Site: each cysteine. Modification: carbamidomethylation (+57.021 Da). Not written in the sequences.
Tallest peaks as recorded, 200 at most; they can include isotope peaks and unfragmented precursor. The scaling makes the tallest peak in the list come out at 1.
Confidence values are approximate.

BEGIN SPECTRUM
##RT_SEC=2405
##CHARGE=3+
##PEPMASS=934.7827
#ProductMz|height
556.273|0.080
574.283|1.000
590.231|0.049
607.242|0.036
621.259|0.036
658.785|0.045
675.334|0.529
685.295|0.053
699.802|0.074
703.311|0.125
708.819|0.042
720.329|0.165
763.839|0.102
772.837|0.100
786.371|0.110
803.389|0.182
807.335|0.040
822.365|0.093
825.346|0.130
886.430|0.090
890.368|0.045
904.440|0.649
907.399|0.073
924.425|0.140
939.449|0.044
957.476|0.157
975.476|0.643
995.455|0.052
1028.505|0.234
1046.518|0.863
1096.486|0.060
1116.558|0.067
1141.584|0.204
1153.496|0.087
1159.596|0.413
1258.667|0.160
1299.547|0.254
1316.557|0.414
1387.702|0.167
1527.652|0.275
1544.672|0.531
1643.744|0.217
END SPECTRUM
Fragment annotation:
ion	m/z
y6-18	556.273
y6	574.283
b6	607.242
y7	675.334
b7-17	703.311
b7	720.329
y8-17	786.371
y8	803.389
y9-18	886.430
y9	904.440
b9-17	907.399
b9	924.425
y10-18	957.476
y10	975.476
y11-18	1028.505
y11	1046.518
b11	1096.486
y12-18	1141.584
b12	1153.496
y12	1159.596
y13	1258.667
b13-17	1299.547
b13	1316.557
y14	1387.702
b15-17	1527.652
b15	1544.672
b16	1643.744
Putative IDs:
- AYNSNGLGFGDGYVEVLAATQTPGESGK, 99%
Error: +4.2 ppm | Backbone bonds with an ion: 15 of 27 | Neutral mass: 2801.326 Da | Order not shown by the fragments: A1-G6, G8-F9, G10-D11, P23-K28

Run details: Source species: Arabidopsis thaliana. Sample details: strain: Col-0; time: 2.5 weeks growth; medium: soil, 16 hour photoperiod. Digestion was done with trypsin. Data were collected on Q Exactive.